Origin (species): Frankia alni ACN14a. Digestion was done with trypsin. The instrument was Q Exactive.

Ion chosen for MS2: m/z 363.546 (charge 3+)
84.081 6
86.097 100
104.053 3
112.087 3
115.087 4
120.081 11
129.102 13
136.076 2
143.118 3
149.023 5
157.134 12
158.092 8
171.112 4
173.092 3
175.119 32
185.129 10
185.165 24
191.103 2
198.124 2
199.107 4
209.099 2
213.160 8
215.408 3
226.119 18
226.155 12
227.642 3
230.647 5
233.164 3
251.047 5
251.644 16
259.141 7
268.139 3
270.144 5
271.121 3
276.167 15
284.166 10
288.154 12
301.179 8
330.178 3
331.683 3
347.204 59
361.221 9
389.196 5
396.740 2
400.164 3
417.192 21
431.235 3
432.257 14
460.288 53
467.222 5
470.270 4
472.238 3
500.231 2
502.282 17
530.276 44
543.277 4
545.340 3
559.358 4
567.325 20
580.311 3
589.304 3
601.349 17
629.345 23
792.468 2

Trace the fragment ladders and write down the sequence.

The precursor m/z of 363.546 at charge 3+ translates to a neutral mass of 1087.616 Da.

From a start of water plus a proton (19.018), the y ions read from the C-terminal end:
y1 175.119: +156.101 = R
y2 276.167: +101.048 = T
y3 347.204: +71.037 = A
y4 460.288: +113.084 = L/I
y5 559.358: +99.070 = V
From the end of the y ladder to the whole peptide (MH+): 529.27 = residues left unassigned

b ladder, read from the N-terminal end, beginning with a proton (1.007):
b ion 417.192: +416.185 = residues left unassigned
b ion 530.276: +113.084 = L/I
b ion 629.345: +99.069 = V

Sequence with mass gaps: [416.185]LVLATR. L is written for L/I.

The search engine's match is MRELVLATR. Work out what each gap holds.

Gap 416.185 -> MRE (416.184)
Calculated mass 1087.617 Da; observed 1087.616 Da.

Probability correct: 0.99
Ion assignments:
175.12  y1+
276.17  y2+
347.20  y3+
460.29  y4+
230.65  y4++
559.36  y5+
417.19  b3+
209.10  b3++
530.28  b4+
629.35  b5+
158.09  y1-NH3+
259.14  y2-NH3+
330.18  y3-NH3+
271.12  b2-NH3+
400.16  b3-NH3+
389.20  a3+
502.28  a4+
601.35  a5+
157.13  internal-LA-CO
173.09  internal-AT
185.13  internal-LA
185.17  internal-LV-CO
213.16  internal-LV
86.10  immonium L/I
104.05  immonium M
112.09  immonium R-NH3